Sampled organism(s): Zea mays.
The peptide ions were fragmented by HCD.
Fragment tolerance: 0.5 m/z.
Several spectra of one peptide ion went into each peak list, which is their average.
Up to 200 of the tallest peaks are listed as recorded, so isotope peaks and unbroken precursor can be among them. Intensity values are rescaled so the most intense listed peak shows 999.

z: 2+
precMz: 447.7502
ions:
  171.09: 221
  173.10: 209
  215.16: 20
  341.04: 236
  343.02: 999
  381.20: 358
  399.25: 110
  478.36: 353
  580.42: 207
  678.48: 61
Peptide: ESVTAIFK (prob. 90%)
Share of listed intensity explained: 19%; Order not fixed by the main ion series: E1-S2, V3-T4, A5-K8
Explained peaks: 478.36: y4 | 678.48: y6 | 399.25: b4-H2O